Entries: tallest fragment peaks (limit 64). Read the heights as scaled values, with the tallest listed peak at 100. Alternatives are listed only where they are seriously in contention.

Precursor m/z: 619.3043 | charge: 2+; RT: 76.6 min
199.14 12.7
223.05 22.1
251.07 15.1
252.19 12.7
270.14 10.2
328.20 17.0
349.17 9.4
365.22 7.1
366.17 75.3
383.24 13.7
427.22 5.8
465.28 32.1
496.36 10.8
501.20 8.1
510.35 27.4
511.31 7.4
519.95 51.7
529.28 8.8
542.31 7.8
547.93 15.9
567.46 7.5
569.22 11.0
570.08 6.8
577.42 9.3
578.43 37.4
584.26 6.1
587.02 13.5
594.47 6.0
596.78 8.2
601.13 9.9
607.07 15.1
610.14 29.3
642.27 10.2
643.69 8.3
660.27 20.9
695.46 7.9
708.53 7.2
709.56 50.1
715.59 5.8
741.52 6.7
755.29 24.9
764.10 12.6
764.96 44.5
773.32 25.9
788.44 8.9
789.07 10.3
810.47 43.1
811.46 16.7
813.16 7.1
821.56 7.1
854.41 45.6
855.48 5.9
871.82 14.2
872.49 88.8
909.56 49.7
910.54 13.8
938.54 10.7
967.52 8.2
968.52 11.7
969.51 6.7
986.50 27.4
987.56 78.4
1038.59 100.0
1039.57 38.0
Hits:
* SYDYMLVNPK[Label:13C(6)15N(2)] [99%]
PTMs: a heavy SILAC label on K10
Molecular formula: C50[13C]6H84N10[15N]2O17S
Precursor mass error: +0.0 ppm
Bond coverage: 6 of 9
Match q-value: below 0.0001
Measured neutral mass: 1236.594 Da
Matched peaks: 223.05 is a2 | 251.07 is b2 | 252.19 is y2 | 349.17 is y3-NH3 or b3-NH3 | 366.17 is b3 or y3 | 465.28 is y4 | 501.20 is a4 | 529.28 is b4 | 578.43 is y5 | 642.27 is b5-H2O | 660.27 is b5 | 709.56 is y6 | 755.29 is b6-H2O | 773.32 is b6 | 854.41 is b7-H2O | 872.49 is y7 | 968.52 is b8-H2O | 986.50 is b8 | 987.56 is y8

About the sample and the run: organism=Staphylococcus aureus subsp. aureus str. Newman. Protein digestion was performed with trypsin. Fragmentation by CID. Fragment m/z values are accurate only to about 0.5.